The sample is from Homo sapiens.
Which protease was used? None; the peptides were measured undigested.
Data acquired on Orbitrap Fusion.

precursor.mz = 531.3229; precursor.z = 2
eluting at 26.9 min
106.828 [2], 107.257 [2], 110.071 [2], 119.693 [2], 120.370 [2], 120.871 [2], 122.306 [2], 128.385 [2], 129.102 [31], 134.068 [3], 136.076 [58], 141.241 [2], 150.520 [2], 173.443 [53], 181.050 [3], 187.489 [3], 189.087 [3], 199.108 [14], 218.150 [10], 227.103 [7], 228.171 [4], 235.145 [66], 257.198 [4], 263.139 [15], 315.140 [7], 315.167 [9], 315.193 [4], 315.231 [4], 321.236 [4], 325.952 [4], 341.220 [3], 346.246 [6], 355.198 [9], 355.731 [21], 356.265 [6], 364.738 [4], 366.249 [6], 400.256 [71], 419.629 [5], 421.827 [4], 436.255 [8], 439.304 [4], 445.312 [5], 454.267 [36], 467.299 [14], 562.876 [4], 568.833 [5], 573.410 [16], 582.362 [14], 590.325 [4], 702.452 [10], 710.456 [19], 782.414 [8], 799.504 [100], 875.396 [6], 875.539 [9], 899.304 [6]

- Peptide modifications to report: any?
  No modifications to list.

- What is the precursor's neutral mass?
  Mass (neutral) 1060.631 Da, computed as (m/z − 1.00728) × 2.

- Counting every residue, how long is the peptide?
  Its length is 9 residues.

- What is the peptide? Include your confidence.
  1. YVPEKVKKA (0.99)

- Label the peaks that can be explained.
  799.504 [y7], 400.256 [y7 2+], 235.145 [a2], 136.076 [immonium Y], 454.267 [internal VPEK], 710.456 [internal PEKVKK], 573.410 [y5], 263.139 [b2], 199.108 [internal PE-CO], 582.362 [internal PEKVK], 702.452 [y6], 218.150 [y2], 355.198 [internal PEK], 227.103 [internal PE], 346.246 [y3], 356.265 [internal KVK], 445.312 [y4], 257.198 [internal KK], 228.171 [internal KV]

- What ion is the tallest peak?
  The ion observed at m/z 799.504 is y7. It represents the last 7 residues (PEKVKKA), charge 1+.

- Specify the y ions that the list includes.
  y2, y3, y4, y5, y6 and y7.

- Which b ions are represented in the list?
  b2.

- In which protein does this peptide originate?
  Cleavage stimulation factor subunit 3 (CSTF3, Q12996), residues 13 to 21.